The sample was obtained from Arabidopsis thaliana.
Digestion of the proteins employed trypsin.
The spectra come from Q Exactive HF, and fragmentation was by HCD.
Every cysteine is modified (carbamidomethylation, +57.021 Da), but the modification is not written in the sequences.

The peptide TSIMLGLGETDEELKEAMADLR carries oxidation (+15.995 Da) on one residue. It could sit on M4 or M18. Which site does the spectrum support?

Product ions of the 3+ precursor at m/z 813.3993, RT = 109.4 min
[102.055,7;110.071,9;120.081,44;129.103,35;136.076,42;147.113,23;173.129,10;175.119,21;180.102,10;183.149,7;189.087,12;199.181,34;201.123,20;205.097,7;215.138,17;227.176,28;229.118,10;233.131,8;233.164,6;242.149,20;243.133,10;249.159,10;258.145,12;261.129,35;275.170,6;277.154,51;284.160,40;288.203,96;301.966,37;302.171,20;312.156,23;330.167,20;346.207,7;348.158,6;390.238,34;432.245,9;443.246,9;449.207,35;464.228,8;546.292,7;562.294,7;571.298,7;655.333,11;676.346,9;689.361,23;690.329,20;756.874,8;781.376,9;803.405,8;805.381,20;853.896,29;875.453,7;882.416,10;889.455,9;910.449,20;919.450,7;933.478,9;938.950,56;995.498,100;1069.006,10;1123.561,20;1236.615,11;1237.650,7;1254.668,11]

The site of modification is M4; the peptide is TSIM(ox)LGLGETDEELKEAMADLR. What is seen for b4 at 449.207, y17^2+ at 938.950 and y18^2+ at 995.498 fits M4 and does not fit M18.

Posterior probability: 99%
Interpreted peaks:
995.498,y18^2+
288.203,y2
938.950,y17^2+
284.160,b3-H2O
449.207,b4
853.896,y15^2+
175.119,y1
805.381,y7
302.171,b3
330.167,y6-NH3^2+
910.449,y16^2+
189.087,b2
1069.006,y19^2+
676.346,y6
933.478,y8
562.294,b5
102.055,Imm-E
348.158,int(SIM(ox))